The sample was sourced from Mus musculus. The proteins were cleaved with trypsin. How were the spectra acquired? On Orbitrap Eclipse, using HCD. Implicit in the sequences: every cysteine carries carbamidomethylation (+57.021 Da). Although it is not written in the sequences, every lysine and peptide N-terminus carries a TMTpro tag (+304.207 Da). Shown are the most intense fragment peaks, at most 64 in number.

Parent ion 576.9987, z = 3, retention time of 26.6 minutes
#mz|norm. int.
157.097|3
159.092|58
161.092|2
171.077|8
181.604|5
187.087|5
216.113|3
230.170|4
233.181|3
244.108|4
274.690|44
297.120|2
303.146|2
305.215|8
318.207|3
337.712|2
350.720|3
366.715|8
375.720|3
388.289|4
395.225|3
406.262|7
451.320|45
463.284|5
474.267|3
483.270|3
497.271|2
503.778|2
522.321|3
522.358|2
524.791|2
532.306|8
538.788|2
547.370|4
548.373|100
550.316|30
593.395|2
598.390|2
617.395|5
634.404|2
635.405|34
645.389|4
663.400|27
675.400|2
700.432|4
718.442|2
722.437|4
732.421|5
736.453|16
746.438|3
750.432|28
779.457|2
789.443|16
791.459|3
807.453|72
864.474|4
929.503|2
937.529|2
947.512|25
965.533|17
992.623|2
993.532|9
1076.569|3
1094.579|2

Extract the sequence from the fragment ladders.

The precursor sits at m/z 576.9987 with charge 3+, so the neutral mass is 1727.974 Da.

Take water plus a proton (19.018) as the start and read the y series from the C-terminus:
y1 451.320: +432.302 = K(+304.21)
y2 548.373: +97.053 = P
y3 635.405: +87.032 = S
y4 736.453: +101.048 = T
Delta (MH+ - last y): 992.53 = a gap of unknown composition

b series, reading in from the N-terminus, initial value a proton (1.007):
b1 406.262: +405.255 = T with the terminal +304.21
b2 463.284: +57.022 = G
b3 550.316: +87.032 = S
b4 663.400: +113.084 = L/I
b5 750.432: +87.032 = S
b6 807.453: +57.021 = G
b7 993.532: +186.079 = W
b8 1094.579: +101.047 = T
Delta mass, final b ion to full peptide (MH+ minus water): 616.39 = a gap of unknown composition

The matched peptide is TGSLSGWTSPK, calculated mass 1727.970 Da. Telling L from I takes more than these masses.

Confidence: 99%
Matched peaks: 451.320 = y1 +K, 548.373 = y2 +P, 274.690 = y2^2, 635.405 = y3 +S, 318.207 = y3^2, 736.453 = y4 +T, 406.262 = b1 +T, 463.284 = b2 +G, 550.316 = b3 +S, 663.400 = b4 +L, 750.432 = b5 +S, 807.453 = b6 +G, 993.532 = b7 +W, 1094.579 = b8 +T, 617.395 = y3-H2O, 718.442 = y4-H2O, 524.791 = y7-H2O^2, 532.306 = b3-H2O, 645.389 = b4-H2O, 732.421 = b5-H2O, 789.443 = b6-H2O, 1076.569 = b8-H2O, 522.321 = a3, 722.437 = a5, 779.457 = a6, 965.533 = a7, 216.113 = int(GW-CO), 244.108 = int(GW), 159.092 = immonium W, 305.215 = whole tag